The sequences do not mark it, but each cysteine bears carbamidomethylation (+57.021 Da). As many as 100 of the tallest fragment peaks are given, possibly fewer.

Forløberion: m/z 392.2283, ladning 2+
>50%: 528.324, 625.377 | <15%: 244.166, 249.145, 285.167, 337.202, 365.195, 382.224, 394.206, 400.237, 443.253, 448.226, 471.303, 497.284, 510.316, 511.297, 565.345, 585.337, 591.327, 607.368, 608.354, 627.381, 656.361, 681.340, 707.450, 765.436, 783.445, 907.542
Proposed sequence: GTPGARPK
Chance of being right: 0.98
PTMs: none | Calculated monoisotopic mass: 782.4399 Da | Precursor error: +2.8 ppm | Matched intensity: 82% | Organism: Mus musculus | Neutral mass: 782.442 Da | Stretches of unproven order: G1-T2, A5-R6, P7-K8
Marked peaks: 528.32 -> y5; 625.38 -> y6; 471.30 -> y4; 511.30 -> y5-NH3; 608.35 -> y6-NH3; 285.17 -> GAR internal; 783.45 -> precursor; 244.17 -> y2

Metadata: Source species: Mus musculus. Recorded for this sample: extract: BONCAT-labelled protein enrichment (DBCO beads). Peptides were generated by digestion with trypsin. Acquisition instrument: timsTOF Pro.